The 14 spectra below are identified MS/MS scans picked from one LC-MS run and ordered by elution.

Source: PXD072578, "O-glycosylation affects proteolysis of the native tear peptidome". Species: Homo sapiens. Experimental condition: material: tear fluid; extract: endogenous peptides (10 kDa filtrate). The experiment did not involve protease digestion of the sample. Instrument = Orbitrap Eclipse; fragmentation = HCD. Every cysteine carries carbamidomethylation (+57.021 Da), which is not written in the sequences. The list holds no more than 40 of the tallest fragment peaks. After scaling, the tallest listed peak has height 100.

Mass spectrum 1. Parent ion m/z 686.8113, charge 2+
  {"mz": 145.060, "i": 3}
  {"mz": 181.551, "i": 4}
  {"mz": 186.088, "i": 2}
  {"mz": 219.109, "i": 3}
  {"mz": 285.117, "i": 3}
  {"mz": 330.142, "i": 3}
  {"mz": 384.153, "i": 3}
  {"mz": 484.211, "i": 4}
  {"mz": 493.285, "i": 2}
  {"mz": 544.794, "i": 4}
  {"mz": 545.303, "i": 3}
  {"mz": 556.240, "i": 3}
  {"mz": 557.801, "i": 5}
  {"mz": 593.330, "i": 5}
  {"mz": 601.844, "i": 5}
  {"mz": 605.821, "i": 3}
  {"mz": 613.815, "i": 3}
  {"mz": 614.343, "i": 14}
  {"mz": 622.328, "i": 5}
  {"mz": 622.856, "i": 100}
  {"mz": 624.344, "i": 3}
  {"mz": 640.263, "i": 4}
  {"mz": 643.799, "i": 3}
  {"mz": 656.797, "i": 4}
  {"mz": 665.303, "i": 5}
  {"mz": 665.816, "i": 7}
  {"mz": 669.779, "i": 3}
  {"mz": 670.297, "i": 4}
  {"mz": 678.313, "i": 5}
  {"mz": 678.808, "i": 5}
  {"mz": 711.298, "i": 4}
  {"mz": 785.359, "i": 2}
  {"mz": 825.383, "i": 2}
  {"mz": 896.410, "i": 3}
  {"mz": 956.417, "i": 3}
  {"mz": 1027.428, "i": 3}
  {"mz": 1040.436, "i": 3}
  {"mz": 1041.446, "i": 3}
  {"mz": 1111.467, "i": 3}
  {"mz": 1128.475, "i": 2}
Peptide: SGGQAASSHEQARS (prob. 90%)
Peak identities:
mz,ion
145.060,b2
330.142,b4
384.153,b5-NH3
556.240,b12 2+
678.313,p-NH3 2+
1040.436,b11
1041.446,b11 13C
1111.467,b12

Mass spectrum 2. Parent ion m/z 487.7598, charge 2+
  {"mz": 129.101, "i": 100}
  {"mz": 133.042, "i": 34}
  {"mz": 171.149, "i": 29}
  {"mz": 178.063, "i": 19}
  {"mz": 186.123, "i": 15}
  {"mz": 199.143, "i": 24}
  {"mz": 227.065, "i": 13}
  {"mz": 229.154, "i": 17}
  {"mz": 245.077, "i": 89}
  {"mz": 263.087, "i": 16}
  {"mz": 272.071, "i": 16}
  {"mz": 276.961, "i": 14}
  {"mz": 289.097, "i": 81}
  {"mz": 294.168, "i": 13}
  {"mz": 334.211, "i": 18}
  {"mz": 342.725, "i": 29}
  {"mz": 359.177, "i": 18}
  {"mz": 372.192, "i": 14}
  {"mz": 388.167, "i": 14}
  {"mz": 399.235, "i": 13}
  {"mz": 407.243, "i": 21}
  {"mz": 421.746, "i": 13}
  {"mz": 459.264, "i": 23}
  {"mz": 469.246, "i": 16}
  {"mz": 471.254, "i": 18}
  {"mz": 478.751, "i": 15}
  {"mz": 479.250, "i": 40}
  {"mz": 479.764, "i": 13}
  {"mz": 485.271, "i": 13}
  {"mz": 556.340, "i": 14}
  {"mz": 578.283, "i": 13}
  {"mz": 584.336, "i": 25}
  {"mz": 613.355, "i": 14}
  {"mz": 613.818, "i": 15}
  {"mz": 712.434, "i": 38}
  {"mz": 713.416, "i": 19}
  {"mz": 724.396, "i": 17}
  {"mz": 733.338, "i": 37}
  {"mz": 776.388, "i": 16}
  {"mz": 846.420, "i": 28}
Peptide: KLGKDAVED (prob. 95%)
Peak identities:
mz,ion
245.077,y2-H2O
263.087,y2
478.751,p-H2O 2+
479.250,p-NH3 2+
712.434,b7
733.338,y7
846.420,y8

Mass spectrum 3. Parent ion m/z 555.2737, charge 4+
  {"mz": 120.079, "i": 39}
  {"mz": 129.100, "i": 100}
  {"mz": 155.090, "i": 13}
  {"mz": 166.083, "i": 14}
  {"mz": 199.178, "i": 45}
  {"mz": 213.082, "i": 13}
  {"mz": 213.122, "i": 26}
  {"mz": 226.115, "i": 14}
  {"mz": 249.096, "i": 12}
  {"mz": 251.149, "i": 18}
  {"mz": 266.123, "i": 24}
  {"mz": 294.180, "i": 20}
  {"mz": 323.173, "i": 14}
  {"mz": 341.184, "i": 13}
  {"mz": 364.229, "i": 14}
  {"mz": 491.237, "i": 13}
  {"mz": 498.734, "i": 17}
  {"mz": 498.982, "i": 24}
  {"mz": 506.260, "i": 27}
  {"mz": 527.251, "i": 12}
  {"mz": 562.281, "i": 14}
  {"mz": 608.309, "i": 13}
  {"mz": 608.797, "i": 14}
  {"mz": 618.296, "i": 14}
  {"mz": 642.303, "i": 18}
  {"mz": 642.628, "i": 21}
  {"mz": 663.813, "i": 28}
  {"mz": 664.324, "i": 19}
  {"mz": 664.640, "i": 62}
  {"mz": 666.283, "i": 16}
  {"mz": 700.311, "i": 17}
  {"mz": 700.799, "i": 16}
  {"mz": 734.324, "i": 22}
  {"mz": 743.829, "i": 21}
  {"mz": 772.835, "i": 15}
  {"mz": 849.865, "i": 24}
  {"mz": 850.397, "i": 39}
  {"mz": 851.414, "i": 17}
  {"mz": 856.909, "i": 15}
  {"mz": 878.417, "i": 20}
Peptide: LLHQQAKFGRNGSDCPDKF (prob. 90%)
Peak identities:
mz,ion
120.079,F immonium
166.083,y1
199.178,a2
294.180,y2
364.229,b3
498.734,y17 4+
498.982,y17 4+ 13C
506.260,y4
642.303,b17 3+
664.640,y17 3+
666.283,y5
700.311,y12 2+
856.909,b15 2+

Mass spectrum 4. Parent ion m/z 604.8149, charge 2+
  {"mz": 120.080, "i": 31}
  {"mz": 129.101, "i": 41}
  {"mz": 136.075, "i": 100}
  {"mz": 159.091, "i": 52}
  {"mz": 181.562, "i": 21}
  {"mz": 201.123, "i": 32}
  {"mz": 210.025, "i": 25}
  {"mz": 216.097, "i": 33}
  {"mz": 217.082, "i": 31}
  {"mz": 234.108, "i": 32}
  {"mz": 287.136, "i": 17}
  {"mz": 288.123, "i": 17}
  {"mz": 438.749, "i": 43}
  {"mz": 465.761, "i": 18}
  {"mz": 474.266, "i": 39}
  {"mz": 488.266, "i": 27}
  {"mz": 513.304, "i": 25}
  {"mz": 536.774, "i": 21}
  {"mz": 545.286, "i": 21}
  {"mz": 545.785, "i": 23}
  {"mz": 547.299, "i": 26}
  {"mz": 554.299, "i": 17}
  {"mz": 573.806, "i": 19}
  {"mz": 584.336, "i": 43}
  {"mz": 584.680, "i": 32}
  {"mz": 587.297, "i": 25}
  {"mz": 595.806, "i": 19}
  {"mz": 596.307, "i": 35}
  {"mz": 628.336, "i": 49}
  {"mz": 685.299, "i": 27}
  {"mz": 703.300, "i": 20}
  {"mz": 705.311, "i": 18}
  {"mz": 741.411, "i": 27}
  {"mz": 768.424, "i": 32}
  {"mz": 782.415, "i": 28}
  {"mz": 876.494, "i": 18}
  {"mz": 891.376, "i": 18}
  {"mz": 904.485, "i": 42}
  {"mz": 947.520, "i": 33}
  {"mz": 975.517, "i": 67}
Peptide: DIRKDLYANT (prob. 98%)
Peak identities:
mz,ion
136.075,Y immonium
201.123,a2
216.097,y2-H2O
217.082,y2-NH3
234.108,y2
287.136,y3-H2O
288.123,y3-NH3
488.266,b8 2+
513.304,b4
536.774,b9-NH3 2+
545.286,b9 2+
545.785,b9 2+ 13C
547.299,y9 2+
595.806,p-H2O 2+
596.307,p-NH3 2+
628.336,b5
741.411,b6
904.485,b7
947.520,a8
975.517,b8

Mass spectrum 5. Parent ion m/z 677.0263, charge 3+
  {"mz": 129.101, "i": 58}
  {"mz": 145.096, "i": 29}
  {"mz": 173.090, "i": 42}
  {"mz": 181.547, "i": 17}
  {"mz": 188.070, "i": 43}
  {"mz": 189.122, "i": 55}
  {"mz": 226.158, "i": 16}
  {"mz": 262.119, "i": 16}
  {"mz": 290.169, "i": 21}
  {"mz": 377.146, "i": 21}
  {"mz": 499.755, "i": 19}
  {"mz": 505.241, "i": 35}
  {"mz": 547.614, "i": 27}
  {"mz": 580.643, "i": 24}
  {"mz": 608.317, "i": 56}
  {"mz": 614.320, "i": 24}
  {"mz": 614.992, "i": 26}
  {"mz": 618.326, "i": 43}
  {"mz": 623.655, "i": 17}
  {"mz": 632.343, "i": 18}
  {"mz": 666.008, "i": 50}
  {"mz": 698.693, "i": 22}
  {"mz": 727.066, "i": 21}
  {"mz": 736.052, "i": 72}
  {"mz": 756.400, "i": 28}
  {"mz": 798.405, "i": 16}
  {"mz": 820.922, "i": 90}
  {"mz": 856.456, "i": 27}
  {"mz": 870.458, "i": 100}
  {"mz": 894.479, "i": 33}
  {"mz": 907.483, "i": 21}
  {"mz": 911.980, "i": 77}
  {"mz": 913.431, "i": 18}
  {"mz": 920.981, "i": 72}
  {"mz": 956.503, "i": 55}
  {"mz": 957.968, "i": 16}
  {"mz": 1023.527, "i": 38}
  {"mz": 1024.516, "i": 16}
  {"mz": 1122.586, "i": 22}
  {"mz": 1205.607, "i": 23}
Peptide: KNFDIPKSVRPNDEVTAV (prob. 90%)
Peak identities:
mz,ion
145.096,internal-TA-CO
173.090,internal-TA
189.122,y2
262.119,internal-NF
290.169,y3
377.146,internal-NFD
505.241,b4
618.326,b5
756.400,b13 2+
820.922,b14 2+
870.458,b15 2+
911.980,b16-H2O 2+
920.981,b16 2+
956.503,b17 2+

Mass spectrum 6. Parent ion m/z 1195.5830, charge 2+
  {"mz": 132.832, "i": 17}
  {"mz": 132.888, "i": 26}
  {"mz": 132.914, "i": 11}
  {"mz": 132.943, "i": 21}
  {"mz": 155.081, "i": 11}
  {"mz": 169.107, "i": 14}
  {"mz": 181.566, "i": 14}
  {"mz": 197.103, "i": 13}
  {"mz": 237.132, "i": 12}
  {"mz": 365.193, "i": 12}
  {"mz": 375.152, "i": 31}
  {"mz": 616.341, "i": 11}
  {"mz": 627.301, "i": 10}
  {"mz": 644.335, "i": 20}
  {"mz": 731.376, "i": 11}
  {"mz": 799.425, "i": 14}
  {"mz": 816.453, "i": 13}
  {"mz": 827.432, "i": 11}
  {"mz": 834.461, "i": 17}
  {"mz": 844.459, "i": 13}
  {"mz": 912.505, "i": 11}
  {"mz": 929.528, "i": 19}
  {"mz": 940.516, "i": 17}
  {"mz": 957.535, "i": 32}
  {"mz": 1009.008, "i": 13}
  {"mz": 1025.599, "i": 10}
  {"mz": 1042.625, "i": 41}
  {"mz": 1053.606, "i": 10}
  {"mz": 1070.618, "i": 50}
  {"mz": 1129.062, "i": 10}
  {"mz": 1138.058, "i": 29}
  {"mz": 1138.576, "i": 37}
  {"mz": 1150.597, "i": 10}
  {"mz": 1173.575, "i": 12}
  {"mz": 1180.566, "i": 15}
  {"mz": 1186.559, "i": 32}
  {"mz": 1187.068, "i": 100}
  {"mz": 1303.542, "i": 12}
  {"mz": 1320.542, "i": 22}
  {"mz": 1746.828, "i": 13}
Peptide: RGLSTESILIPRQSETCSPGSD (prob. 90%)
Peak identities:
mz,ion
155.081,internal-PG
197.103,b2-NH3
375.152,y4
616.341,a6
627.301,b6-NH3
644.335,b6
731.376,b7
816.453,a8
827.432,b8-NH3
834.461,b15 2+
844.459,b8
940.516,b9-NH3
957.535,b9
1042.625,a10
1053.606,b10-NH3
1070.618,b10
1129.062,b21 2+
1186.559,p-H2O 2+
1187.068,p-NH3 2+
1320.542,y12
1746.828,y16

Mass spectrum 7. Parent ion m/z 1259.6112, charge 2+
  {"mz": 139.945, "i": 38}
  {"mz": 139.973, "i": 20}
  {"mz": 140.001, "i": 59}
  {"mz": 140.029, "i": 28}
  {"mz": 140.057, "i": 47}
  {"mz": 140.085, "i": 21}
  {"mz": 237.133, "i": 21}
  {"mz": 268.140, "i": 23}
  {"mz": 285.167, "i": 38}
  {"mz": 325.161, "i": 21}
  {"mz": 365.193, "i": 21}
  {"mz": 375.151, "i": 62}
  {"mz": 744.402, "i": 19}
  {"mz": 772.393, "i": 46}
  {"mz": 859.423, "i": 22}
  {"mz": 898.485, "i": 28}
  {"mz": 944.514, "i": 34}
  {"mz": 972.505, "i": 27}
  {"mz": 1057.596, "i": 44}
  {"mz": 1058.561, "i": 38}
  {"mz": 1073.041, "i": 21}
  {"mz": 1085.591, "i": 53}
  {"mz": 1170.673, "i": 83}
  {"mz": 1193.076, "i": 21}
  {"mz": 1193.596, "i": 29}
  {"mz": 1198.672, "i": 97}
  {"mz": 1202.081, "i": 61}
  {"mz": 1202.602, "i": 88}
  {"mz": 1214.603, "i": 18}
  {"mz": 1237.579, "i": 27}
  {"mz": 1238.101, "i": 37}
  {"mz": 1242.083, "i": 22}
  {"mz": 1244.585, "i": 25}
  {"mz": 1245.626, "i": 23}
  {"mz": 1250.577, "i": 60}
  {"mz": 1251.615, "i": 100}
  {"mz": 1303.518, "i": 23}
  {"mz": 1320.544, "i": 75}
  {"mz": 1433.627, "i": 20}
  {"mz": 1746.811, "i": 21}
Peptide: GARGLSTESILIPRQSETCSPGSD (prob. 90%)
Peak identities:
mz,ion
268.140,b3-NH3
285.167,b3
325.161,b4-NH3
375.151,y4
744.402,a8
772.393,b8
859.423,b9
898.485,b17 2+
944.514,a10
972.505,b10
1057.596,a11
1085.591,b11
1170.673,a12
1193.076,b23 2+
1198.672,b12
1303.518,y12-NH3
1320.544,y12
1433.627,y13
1746.811,y16

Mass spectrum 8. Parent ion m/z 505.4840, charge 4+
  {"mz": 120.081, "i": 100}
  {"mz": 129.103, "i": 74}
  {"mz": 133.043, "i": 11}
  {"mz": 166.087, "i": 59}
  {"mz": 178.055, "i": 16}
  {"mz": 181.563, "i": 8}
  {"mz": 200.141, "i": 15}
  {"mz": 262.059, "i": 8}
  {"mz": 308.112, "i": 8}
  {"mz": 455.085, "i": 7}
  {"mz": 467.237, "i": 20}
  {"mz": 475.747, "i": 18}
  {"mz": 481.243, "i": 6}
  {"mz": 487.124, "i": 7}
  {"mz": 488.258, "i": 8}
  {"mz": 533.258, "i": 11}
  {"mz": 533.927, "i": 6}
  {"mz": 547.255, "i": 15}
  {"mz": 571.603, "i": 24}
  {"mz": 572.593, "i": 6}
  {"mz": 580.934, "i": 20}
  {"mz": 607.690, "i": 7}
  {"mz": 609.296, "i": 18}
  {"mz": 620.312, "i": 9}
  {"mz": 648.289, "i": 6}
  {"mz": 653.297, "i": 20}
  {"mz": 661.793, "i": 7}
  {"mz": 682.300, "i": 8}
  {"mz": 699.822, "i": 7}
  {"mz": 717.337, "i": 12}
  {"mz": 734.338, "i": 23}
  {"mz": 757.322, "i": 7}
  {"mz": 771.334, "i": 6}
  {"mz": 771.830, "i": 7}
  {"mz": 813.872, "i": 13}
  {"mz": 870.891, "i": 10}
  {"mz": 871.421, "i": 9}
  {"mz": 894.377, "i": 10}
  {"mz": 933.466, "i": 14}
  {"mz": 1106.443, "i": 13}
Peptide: AKFGRNGSDCPDKFCLF (prob. 90%)
Peak identities:
mz,ion
120.081,F immonium
133.043,C(cam) immonium
166.087,y1
200.141,b2
308.112,internal-FC
467.237,b9 2+
488.258,internal-PDKF
547.255,b10 2+
580.934,b15 3+
648.289,internal-PDKFC
653.297,b12 2+
717.337,b13 2+
870.891,b15 2+
933.466,b9

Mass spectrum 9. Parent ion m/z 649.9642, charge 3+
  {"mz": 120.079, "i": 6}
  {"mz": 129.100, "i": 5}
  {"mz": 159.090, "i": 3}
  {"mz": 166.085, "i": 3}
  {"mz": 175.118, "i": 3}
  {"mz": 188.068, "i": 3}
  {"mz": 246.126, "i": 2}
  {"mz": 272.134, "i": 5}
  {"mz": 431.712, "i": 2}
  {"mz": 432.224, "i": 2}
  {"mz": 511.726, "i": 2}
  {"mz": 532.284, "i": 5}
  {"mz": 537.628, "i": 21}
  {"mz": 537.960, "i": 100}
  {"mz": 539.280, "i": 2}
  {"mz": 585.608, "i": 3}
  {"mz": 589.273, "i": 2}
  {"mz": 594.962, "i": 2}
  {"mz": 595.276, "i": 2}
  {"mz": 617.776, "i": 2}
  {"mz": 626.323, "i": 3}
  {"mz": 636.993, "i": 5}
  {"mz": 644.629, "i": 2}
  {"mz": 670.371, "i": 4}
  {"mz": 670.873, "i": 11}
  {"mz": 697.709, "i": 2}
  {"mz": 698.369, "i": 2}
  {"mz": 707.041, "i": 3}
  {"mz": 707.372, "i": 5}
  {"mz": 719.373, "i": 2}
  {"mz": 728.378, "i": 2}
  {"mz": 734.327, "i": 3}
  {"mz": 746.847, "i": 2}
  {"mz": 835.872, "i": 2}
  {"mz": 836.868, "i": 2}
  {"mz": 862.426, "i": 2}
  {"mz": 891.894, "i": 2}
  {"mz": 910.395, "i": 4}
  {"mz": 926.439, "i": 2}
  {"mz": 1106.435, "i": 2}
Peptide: KFGRNGSDCPDKFCLF (prob. 90%)
Peak identities:
mz,ion
120.079,F immonium
166.085,y1
431.712,b8 2+
511.726,b9 2+
617.776,b11 2+
746.847,b13-NH3 2+
836.868,y14 2+
862.426,b8
891.894,b15 2+
910.395,y15 2+
926.439,y7

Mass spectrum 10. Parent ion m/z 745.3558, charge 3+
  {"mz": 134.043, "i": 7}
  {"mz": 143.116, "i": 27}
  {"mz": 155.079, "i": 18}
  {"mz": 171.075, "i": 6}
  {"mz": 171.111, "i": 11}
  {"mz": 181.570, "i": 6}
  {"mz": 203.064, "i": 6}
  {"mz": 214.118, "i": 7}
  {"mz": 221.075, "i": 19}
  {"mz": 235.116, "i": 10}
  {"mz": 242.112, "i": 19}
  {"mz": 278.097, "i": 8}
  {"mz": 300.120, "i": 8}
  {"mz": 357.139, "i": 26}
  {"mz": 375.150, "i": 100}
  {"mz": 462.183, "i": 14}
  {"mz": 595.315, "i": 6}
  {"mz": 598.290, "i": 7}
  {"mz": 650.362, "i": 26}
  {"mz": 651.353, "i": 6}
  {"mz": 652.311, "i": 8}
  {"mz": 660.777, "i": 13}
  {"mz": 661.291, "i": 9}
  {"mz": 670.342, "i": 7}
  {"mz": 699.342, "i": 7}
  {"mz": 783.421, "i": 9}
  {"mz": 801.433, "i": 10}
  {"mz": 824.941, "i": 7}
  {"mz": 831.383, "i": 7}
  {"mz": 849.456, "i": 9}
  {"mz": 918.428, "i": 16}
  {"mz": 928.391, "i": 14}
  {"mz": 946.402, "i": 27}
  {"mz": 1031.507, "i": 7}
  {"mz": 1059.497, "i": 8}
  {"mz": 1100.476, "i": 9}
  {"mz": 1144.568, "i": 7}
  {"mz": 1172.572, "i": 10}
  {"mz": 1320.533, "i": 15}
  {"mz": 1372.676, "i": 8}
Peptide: GLSTESILIPRQSETCSPGSD (prob. 90%)
Peak identities:
mz,ion
134.043,y1
143.116,a2
155.079,internal-PG
171.111,b2
203.064,y2-H2O
221.075,y2
242.112,internal-SPG
278.097,y3
357.139,y4-H2O
375.150,y4
462.183,y5
598.290,internal-PRQSE
660.777,y12 2+
670.342,b7-H2O
699.342,internal-PRQSET
783.421,b8-H2O
801.433,b8
1320.533,y12

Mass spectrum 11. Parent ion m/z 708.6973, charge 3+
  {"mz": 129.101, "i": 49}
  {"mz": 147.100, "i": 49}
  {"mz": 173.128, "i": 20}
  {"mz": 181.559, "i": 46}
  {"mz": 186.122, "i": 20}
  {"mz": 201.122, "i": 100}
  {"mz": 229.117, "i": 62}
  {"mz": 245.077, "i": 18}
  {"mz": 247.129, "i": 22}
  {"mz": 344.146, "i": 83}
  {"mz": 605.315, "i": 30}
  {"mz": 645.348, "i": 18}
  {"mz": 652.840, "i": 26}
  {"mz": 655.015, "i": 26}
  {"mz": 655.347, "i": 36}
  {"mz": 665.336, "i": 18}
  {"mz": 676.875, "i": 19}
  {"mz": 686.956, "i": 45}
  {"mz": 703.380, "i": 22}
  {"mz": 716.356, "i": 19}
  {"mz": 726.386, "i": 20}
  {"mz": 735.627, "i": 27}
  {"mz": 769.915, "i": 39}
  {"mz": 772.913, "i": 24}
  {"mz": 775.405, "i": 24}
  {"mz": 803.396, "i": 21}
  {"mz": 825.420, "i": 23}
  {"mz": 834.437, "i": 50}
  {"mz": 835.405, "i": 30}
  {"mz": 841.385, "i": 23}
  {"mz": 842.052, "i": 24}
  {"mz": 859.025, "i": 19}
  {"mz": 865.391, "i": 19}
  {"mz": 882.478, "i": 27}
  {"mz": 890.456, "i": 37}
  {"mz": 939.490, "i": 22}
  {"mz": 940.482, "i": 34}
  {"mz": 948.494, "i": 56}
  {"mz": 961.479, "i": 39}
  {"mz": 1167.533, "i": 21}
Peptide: VEDLESVGKGAVHDVKDVLD (prob. 90%)
Peak identities:
mz,ion
201.122,a2
229.117,b2
245.077,internal-ED
247.129,y2
344.146,b3
652.840,b13-NH3 2+
676.875,y13 2+
726.386,y14 2+
769.915,y15 2+
825.420,y16-H2O 2+
834.437,y16 2+
882.478,y17-NH3 2+
939.490,b18 2+
940.482,y8
948.494,y18 2+

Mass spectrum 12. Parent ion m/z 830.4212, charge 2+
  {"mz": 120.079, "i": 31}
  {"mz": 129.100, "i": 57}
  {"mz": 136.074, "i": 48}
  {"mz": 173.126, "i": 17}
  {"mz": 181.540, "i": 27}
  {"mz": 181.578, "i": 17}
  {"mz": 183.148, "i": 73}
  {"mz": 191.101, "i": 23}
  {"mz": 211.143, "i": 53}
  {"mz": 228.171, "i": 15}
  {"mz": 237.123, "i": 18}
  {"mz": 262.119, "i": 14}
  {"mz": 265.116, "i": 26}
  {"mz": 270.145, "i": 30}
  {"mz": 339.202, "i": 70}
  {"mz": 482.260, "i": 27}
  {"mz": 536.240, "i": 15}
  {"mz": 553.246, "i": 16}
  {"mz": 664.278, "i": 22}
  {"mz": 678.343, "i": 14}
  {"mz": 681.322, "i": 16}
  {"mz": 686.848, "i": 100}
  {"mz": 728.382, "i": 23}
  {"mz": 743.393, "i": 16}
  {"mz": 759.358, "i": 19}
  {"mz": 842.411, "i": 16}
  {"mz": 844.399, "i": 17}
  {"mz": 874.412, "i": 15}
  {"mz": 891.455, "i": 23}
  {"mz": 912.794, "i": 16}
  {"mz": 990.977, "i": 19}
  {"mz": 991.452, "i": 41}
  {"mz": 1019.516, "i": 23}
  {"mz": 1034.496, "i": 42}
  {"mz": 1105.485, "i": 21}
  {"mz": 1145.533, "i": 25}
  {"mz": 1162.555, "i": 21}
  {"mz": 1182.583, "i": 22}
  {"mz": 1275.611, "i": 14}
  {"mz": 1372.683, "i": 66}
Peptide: SSIPLQGAFNYKYTA (prob. 99%)
Peak identities:
mz,ion
120.079,F immonium
136.074,Y immonium
183.148,internal-IP-CO
191.101,y2
211.143,internal-IP
237.123,internal-YT-CO
262.119,internal-FN
265.116,internal-YT
270.145,b3-H2O
339.202,internal-PLQ
482.260,y4
678.343,y12-NH3 2+
686.848,y12 2+
743.393,y13 2+
759.358,y6
1034.496,y9
1145.533,y10-NH3
1162.555,y10
1275.611,y11
1372.683,y12

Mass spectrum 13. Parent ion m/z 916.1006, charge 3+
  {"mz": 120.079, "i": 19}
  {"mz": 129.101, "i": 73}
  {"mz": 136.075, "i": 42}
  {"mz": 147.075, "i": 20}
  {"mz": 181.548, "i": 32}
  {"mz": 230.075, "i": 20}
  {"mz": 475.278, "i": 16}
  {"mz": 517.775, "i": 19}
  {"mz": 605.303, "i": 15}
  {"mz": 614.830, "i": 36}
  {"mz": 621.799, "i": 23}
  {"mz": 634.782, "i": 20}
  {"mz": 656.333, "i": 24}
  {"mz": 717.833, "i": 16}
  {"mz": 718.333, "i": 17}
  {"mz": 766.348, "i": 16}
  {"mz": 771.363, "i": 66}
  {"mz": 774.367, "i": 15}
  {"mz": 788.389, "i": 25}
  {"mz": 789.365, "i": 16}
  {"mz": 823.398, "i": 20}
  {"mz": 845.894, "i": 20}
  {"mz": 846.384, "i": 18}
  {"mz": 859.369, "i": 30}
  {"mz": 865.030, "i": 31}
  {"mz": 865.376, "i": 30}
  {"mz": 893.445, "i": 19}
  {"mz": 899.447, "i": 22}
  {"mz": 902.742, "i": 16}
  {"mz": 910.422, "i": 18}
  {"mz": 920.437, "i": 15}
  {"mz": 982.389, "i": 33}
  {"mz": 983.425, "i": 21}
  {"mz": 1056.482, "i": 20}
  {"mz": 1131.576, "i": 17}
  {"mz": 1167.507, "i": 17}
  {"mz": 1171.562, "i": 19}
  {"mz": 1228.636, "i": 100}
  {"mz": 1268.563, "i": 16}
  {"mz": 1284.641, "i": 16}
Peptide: GVLRDDDKNNDGYIDYAEFAKSLQ (prob. 90%)
Peak identities:
mz,ion
120.079,F immonium
129.101,a2
136.075,Y immonium
147.075,y1
475.278,y4
621.799,b11 2+
656.333,b6
771.363,b7
788.389,b14 2+
845.894,b15 2+
899.447,b8
910.422,p-NH3 3+
1171.562,y10
1284.641,y11

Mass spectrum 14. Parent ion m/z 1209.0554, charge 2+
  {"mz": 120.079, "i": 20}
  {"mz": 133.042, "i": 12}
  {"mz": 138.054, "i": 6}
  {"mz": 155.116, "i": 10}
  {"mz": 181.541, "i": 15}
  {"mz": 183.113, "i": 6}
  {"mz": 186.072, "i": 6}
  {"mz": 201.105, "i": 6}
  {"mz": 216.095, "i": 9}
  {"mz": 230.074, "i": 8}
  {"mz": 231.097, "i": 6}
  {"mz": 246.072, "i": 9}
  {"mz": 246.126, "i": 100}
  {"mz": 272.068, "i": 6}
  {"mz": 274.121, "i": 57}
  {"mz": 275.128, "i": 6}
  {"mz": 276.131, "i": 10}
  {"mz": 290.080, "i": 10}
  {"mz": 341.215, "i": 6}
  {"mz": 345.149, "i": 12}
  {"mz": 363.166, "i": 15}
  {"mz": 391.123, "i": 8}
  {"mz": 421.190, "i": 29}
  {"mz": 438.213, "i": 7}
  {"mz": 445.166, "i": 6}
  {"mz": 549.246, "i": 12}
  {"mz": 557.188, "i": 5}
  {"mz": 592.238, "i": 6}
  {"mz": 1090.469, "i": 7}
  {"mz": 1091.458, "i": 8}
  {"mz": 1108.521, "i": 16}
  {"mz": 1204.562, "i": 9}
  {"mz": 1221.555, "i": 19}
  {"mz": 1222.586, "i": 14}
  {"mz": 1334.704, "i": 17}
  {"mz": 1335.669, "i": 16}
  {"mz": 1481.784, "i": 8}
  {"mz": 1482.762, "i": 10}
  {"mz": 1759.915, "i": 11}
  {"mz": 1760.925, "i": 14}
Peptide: CLFQSETKNLLFNDNTECLA (prob. 90%)
Peak identities:
mz,ion
120.079,F immonium
133.042,a1
216.095,internal-QS
230.074,internal-ND
231.097,internal-ET
246.126,a2
272.068,internal-EC-H2O
274.121,b2
276.131,internal-FQ
290.080,internal-EC
341.215,internal-NLL
363.166,y3
391.123,internal-TEC
421.190,b3
445.166,internal-NDNT
549.246,b4
1204.562,b10-NH3